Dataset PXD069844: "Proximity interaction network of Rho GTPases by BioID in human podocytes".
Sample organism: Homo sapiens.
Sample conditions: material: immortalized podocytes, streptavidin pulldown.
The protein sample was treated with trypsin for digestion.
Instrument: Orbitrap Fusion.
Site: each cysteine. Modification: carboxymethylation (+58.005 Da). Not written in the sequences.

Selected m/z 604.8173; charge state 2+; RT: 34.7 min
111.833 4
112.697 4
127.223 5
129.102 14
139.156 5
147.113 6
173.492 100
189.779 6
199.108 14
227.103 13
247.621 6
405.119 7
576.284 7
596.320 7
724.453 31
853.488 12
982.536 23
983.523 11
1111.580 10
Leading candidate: PEEEPVRGPAK [99%]
Elemental formula: C52H85N15O18
Theoretical neutral mass: 1207.6197 Da
Error: +0.3 ppm
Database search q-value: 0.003
Protein match: Probable ATP-dependent RNA helicase DDX27 (DDX27, Q96GQ7)
Location: 697-707
Taxon: Homo sapiens
Cleavage: one end was not made by the enzyme
Residues the ladder does not order: P5-A10
Assignments: 724.453 [y7], 982.536 [y9], 199.108 [a2], 129.102 [y1-H2O], 227.103 [b2], 853.488 [y8], 1111.580 [y10], 147.113 [y1]